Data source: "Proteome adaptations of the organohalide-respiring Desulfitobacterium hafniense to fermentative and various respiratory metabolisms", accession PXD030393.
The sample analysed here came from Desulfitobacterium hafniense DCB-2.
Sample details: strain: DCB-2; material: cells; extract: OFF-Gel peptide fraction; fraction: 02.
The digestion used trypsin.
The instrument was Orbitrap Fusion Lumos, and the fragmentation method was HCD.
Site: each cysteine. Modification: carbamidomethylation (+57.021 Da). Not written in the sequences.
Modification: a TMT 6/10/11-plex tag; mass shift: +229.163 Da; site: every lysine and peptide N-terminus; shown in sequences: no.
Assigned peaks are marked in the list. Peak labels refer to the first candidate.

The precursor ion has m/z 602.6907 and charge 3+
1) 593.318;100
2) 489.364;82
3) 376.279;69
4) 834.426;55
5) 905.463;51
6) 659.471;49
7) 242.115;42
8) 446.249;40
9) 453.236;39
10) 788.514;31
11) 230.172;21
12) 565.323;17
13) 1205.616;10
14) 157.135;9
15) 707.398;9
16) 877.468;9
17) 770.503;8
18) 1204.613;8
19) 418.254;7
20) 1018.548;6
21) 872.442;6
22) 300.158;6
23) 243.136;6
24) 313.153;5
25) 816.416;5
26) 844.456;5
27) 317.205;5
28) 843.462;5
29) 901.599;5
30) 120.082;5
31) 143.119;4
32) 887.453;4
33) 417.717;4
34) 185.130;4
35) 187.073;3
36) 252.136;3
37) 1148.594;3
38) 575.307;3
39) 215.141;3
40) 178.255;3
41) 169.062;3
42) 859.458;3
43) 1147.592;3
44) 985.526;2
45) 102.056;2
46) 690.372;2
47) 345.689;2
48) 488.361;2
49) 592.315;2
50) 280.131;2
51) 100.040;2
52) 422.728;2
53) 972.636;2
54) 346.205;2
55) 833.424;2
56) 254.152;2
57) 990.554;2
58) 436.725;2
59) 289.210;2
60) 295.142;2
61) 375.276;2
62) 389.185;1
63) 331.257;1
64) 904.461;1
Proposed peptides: no peptide assigned
Observed mass: 1805.050 Da